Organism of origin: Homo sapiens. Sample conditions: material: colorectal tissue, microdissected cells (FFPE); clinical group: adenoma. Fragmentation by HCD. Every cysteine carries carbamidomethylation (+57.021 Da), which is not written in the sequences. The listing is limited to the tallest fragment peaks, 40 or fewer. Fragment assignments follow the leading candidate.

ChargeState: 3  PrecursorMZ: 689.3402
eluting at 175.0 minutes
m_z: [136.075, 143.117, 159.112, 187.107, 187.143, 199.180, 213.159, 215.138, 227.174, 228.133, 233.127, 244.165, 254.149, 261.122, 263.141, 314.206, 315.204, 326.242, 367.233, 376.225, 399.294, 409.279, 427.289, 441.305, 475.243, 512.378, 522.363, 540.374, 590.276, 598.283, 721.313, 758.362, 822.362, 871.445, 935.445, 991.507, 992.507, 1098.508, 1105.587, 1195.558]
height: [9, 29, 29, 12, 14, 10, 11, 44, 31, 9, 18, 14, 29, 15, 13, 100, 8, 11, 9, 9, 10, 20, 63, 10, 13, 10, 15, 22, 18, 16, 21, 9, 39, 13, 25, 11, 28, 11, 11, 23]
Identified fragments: y2 (244.165) | y5 (475.243) | y6 (590.276) | y7 (721.313) | y8 (822.362) | y9 (935.445) | y10 (1098.508) | y11 (1195.558) | y11^2 (598.283) | b2 (187.107) | b7 (758.362) | b8 (871.445) | a2 (159.112) | imm(Y) (136.075)
Proposed peptides:
- SVQTDINLPYLTMDSSGPK, probability 99%
Elemental formula: C89H144N22O32S
Mass error: -2.4 ppm
Explained intensity: 31%
Protein: Stress-70 protein, mitochondrial (HSPA9, P38646)
Observed mass: 2064.999 Da
Residues the ladder does not order: S1-V2, Q3-N7, S15-G17, P18-K19